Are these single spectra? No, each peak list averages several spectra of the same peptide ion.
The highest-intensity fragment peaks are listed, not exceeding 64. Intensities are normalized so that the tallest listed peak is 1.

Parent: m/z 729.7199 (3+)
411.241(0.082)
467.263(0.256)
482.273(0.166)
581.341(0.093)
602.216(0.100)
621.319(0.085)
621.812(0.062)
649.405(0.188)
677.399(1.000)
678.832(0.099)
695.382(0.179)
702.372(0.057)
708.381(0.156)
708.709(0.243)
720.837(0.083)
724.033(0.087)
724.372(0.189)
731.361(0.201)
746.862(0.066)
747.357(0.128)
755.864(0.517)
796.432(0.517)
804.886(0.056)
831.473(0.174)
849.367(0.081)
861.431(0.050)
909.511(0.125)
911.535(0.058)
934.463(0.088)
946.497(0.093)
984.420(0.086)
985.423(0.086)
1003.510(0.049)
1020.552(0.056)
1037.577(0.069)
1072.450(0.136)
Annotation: 411.241 y3 | 482.273 y4 | 581.341 y5 | 695.382 y6 | 796.432 y7 | 909.511 y8 | 1037.577 y9 | 621.319 y11²⁺ | 678.832 y12²⁺ | 755.864 y14²⁺ | 467.263 b4 | 677.399 b6 | 831.473 b8 | 946.497 b9 | 1003.510 b10 | 746.862 b14²⁺ | 1020.552 y9-NH3 | 747.357 y14-NH3²⁺ | 649.405 a6 | 708.381 precursor-CH4SO³⁺ | 724.033 precursor-NH3³⁺ | 602.216 internal PGN(+0.98)GM(+15.99)Q | 621.812 y11²⁺ isotope | 708.709 precursor-CH4SO³⁺ isotope | 724.372 precursor-NH3³⁺ isotope
Possible peptides: {"NRPVPIPGN(+0.98)GM(+15.99)QLTNVAHVR": "99%"}
Chemical formula: C93H155N31O28S; Theoretical neutral mass: 2186.1379 Da; Intensity explained: 83%; Stretches of unproven order: N1-V4, P5-I6, P7-G8, H18-R20

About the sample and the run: The sample material stems from Zea mays. How were the ions fragmented? By CID.